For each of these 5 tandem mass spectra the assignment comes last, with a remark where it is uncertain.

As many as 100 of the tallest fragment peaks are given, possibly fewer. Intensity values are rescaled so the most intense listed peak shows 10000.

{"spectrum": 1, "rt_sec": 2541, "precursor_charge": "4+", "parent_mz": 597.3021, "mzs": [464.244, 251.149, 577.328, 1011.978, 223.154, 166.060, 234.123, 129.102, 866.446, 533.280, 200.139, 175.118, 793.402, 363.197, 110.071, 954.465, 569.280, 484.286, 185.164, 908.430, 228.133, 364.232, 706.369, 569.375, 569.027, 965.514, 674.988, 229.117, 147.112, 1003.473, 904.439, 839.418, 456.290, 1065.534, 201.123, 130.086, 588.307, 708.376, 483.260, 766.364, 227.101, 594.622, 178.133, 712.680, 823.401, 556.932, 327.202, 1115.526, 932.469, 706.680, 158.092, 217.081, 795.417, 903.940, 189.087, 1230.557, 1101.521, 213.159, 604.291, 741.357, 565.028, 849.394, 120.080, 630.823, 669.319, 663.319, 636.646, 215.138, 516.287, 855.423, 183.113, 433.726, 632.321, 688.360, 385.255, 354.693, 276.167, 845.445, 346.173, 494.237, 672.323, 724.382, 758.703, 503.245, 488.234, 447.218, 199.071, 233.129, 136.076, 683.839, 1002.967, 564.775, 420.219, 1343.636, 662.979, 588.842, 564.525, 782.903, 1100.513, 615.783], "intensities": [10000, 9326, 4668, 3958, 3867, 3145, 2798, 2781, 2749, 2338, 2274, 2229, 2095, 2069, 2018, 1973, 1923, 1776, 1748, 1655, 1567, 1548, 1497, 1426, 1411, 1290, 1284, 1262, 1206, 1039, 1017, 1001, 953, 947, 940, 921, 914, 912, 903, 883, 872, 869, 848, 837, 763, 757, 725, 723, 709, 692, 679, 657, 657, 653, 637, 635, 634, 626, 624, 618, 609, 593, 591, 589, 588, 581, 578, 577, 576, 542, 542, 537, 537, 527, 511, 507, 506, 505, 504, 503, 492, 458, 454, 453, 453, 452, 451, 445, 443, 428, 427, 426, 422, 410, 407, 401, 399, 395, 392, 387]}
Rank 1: LHIDTENLREEKDSEITSTR
Confidence: almost certain, 99%
Formula: C98H164N30O39; Calculated monoisotopic mass: 2385.1772 Da; Cleavages seen: 14 of 19; Observed mass: 2385.179 Da
Identified fragments:
ion	m/z
y4	464.24
b2	251.15
y5	577.33
y17^2	1011.98
a2	223.15
int. NL-CO	200.14
y1	175.12
y7	793.40
y3	363.20
imm(H)	110.07
y16^2	954.47
y19^4 iso1	569.28
y8	908.43
int. NL	228.13
b3	364.23
y6	706.37
y19^4	569.03
y17^3	674.99
int. ID	229.12
y17-NH3^2	1003.47
y15^2 iso1	904.44
y14^2	839.42
int. ID-CO	201.12
y18^3	712.68
y1-NH3	158.09
int. DT	217.08
y15^2	903.94
int. TS	189.09
y16^3	636.65
int. IT	215.14
y6-H2O	688.36
y2	276.17
y3-NH3	346.17
y4-NH3	447.22
int. DT-H2O	199.07
y17-H2O^2	1002.97

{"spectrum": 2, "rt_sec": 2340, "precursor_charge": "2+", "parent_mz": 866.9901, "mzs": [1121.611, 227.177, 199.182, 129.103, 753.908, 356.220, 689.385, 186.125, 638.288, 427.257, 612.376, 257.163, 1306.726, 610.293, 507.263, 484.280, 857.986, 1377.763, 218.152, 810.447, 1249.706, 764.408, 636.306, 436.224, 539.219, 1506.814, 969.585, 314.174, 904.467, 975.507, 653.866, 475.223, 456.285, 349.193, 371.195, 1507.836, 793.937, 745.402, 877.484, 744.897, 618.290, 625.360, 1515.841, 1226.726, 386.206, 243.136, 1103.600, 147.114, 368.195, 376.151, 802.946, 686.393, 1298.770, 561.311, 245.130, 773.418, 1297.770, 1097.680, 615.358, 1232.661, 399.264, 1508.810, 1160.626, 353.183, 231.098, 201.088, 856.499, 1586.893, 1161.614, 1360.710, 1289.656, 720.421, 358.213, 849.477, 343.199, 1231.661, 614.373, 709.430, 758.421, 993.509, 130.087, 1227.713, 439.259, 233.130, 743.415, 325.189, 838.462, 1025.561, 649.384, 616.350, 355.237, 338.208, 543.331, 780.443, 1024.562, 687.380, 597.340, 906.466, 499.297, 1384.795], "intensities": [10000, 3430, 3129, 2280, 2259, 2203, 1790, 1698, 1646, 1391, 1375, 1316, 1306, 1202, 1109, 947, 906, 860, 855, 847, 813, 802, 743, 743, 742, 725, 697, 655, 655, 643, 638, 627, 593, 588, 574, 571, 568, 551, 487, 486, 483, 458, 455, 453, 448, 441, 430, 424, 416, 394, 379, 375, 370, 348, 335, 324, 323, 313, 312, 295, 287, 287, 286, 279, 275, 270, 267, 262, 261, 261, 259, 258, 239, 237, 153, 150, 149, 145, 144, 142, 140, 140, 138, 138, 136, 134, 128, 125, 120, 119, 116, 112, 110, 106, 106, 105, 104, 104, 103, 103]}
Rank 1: LLEAGKPFIKEASMAK
Confidence: almost certain, 99%
Formula: C79H133N19O22S; Calculated monoisotopic mass: 1731.9593 Da; Cleavages seen: 15 of 15; Observed mass: 1731.966 Da
Identified fragments:
ion	m/z
y10	1121.61
b2	227.18
a2	199.18
y1-H2O	129.10
y14^2	753.91
b3	356.22
y13^2	689.39
int. GK	186.13
b4	427.26
b6	612.38
int. AGK	257.16
y12	1306.73
y5	507.26
b5	484.28
prec-H2O^2	857.99
y13	1377.76
y2	218.15
y15^2	810.45
y11	1249.71
y7	764.41
y6	636.31
y4	436.22
y14	1506.81
b9	969.59
int. LEA	314.17
y12^2	653.87
a5	456.29
y3	349.19
int. LEAG	371.20
b15^2	793.94
y14-NH3^2	745.40
y8	877.48
y14-H2O^2	744.90
y6-H2O	618.29
y11^2	625.36
b14	1515.84
b11	1226.73
int. EAGK	386.21
int. LE	243.14
y10-H2O	1103.60
y1	147.11
int. PFIKEA	686.39
b12 iso1	1298.77
y10^2	561.31
int. PF	245.13
b12	1297.77
b10	1097.68
int. PFIKE	615.36
a4	399.26
int. EA	201.09
b8	856.50
int. PFI	358.21
b7	709.43
b14^2	758.42
y1-NH3	130.09
y9 iso1	1025.56
b12^2	649.38
y11-H2O^2	616.35
b3-H2O	338.21
y9	1024.56
b13	1384.80

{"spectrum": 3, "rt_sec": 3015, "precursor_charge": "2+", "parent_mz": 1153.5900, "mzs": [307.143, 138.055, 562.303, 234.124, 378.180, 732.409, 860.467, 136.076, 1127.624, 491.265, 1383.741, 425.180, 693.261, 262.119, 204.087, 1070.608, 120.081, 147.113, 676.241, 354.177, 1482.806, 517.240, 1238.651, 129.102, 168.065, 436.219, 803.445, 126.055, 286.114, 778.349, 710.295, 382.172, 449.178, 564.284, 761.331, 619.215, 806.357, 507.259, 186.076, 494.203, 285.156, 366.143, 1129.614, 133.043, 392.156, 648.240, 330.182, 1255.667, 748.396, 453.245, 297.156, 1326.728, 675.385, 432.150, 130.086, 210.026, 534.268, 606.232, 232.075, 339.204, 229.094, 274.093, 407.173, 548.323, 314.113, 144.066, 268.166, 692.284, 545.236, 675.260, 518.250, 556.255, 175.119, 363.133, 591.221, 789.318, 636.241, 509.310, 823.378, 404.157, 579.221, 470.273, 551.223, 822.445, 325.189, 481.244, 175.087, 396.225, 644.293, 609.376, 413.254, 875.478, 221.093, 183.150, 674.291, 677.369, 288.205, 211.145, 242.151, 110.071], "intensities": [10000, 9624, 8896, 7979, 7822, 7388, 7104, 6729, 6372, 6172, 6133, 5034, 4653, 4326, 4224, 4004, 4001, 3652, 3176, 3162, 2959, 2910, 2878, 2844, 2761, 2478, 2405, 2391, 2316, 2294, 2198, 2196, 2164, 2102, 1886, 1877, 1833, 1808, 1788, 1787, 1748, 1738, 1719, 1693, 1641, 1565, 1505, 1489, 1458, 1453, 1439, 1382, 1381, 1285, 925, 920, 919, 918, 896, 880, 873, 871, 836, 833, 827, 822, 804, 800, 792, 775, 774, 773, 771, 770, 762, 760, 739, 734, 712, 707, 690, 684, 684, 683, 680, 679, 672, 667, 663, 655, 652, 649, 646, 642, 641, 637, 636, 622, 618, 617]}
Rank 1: NFYGGNGIVGAQGPLGAGIALAC[Carbamidomethyl]K isolated at M+1
Confidence: highly likely, 90%
Formula: C102H161N29O30S; Calculated monoisotopic mass: 2304.1685 Da; Cleavages seen: 17 of 23; Observed mass: 2305.165 Da (M+1 peak)
Identified fragments:
ion	m/z
y2	307.14
y5	562.30
a2	234.12
y3	378.18
y7	732.41
y9	860.47
imm(Y)	136.08
y12	1127.62
y4	491.27
y15	1383.74
b3	425.18
b7-NH3	693.26
b2	262.12
y11	1070.61
imm(F)	120.08
y1	147.11
int. AQGP	354.18
y16	1482.81
y13-NH3	1238.65
y1-H2O	129.10
y8	803.45
int. GGNG	286.11
b7	710.30
b8-NH3	806.36
int. NGI	285.16
imm(C(cam))	133.04
int. YGGN	392.16
y14	1326.73
y6	675.39
y1-NH3	130.09
int. AC[Carbamidomethyl]	232.08
int. PLGA	339.20
int. GGN	229.09
b3-H2O	407.17
int. GPL	268.17
b7-H2O	692.28
b6-NH3	636.24
int. PLGAGI	509.31
b8	823.38
int. GPLG	325.19
int. QGPL	396.23
y19-NH3^2	875.48
int. YG	221.09
int. PL-CO	183.15
int. PL	211.15
int. LGA	242.15

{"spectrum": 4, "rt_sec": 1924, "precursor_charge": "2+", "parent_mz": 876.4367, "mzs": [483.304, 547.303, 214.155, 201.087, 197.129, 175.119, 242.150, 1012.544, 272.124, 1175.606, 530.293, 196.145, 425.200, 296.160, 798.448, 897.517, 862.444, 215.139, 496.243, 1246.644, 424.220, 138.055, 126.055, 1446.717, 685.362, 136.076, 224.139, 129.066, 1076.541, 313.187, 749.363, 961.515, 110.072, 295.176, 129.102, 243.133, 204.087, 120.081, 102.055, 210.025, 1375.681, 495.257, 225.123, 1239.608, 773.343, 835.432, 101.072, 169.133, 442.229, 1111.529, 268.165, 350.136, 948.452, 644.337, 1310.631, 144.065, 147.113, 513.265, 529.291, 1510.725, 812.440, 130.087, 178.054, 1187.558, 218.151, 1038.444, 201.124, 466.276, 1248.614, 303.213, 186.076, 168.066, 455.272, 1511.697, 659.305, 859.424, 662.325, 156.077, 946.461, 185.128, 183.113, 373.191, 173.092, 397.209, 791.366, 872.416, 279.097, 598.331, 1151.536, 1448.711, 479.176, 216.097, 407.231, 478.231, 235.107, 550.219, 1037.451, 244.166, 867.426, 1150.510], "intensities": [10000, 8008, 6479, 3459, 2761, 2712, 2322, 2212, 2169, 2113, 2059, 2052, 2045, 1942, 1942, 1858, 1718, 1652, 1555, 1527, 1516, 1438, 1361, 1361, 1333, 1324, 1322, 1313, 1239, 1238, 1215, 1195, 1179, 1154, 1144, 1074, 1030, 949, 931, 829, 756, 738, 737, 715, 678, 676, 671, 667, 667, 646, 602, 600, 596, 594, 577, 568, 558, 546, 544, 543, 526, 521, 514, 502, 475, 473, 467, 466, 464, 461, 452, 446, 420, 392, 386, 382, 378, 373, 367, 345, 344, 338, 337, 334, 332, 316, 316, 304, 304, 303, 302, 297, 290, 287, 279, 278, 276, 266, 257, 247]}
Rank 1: QIAEAYDVLSDPM[Oxidation]KR
Confidence: almost certain, 99%
Formula: C75H122N20O26S; Calculated monoisotopic mass: 1750.8560 Da; Cleavages seen: 12 of 14; Observed mass: 1750.859 Da
Identified fragments:
ion	m/z
y4-CH4SO	483.30
y4	547.30
a2	214.16
int. AE	201.09
y1	175.12
b2	242.15
y9-CH4SO	1012.54
int. AEA	272.12
y10-CH4SO	1175.61
b4-NH3	425.20
b3-NH3	296.16
y7-CH4SO	798.45
y8-CH4SO	897.52
y7	862.44
b5-NH3	496.24
y11-CH4SO	1246.64
b4-H2O	424.22
y13-CH4SO	1446.72
y6-CH4SO	685.36
imm(Y)	136.08
b2-H2O	224.14
y9	1076.54
b3	313.19
y6	749.36
y8	961.52
b3-H2O	295.18
imm(E)	102.06
y12-CH4SO	1375.68
b5-H2O	495.26
b2-NH3	225.12
y10	1239.61
b7-H2O	773.34
a1	101.07
b4	442.23
int. AYD	350.14
y11	1310.63
b5	513.27
y4-H2O	529.29
y13	1510.73
b11-H2O	1187.56
int. LS	201.12
y2	303.21
b6-NH3	659.31
y5	662.33
int. IA	185.13
int. LS-H2O	183.11
int. PM[Oxidation]K	373.19
int. AE-CO	173.09
b7	791.37
b8-H2O	872.42
int. YD	279.10
y5-CH4SO	598.33
int. EAYD	479.18
int. AY	235.11
prec-H2O^2	867.43

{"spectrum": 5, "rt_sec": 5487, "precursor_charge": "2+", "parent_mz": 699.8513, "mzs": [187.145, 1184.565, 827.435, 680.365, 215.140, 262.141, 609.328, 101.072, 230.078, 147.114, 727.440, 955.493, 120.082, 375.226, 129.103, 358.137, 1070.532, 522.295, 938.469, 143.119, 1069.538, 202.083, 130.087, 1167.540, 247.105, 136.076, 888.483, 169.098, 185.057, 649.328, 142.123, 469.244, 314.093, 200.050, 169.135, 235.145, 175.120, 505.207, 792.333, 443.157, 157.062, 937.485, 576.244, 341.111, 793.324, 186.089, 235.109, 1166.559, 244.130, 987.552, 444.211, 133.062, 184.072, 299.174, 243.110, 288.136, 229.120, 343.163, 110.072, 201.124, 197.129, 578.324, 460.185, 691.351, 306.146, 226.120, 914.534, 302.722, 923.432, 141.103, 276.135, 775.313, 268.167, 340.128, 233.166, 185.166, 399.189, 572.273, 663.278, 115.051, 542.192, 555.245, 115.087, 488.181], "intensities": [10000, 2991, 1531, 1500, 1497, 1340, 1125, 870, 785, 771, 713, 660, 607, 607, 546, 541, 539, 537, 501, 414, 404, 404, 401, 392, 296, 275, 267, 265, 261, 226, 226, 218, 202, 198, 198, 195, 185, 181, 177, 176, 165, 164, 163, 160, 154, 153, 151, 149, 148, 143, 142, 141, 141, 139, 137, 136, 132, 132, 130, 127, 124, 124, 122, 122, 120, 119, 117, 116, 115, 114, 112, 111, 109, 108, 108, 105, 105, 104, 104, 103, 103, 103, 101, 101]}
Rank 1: TLN[Deamidated]NQFASFIDK
Confidence: more likely than not, 80%
Alternative assignments: TLNN[Deamidated]QFASFIDK (less likely, 20%)
Localization is not certain.
Observed mass: 1397.688 Da
Identified fragments (top candidate):
ion	m/z
a2	187.15
y10	1184.57
y7	827.44
y6	680.37
b2	215.14
y2	262.14
y5	609.33
imm(Q)	101.07
int. N[Deamidated]N	230.08
y1	147.11
y8	955.49
imm(F)	120.08
y3	375.23
y1-H2O	129.10
int. N[Deamidated]NQ	358.14
y9 iso1	1070.53
y4	522.30
y8-NH3	938.47
y9	1069.54
int. N[Deamidated]N-CO	202.08
y1-NH3	130.09
y10-NH3	1167.54
y11^2	649.33
y8-H2O^2	469.24
int. N[Deamidated]NQF	505.21
y8-H2O	937.49
int. SF	235.11
y10-H2O	1166.56
y2-H2O	244.13
b4	444.21
int. NQ	243.11
int. FAS-H2O	288.14
int. LN[Deamidated]	229.12
int. LN[Deamidated]N	343.16
int. LN[Deamidated]-CO	201.12
b2-H2O	197.13
int. FAS	306.15
int. QF	276.14
b5	572.27
b5-NH3	555.25

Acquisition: The biological material was derived from Homo sapiens. Peptides were generated by digestion with trypsin. Ion dissociation was performed by HCD.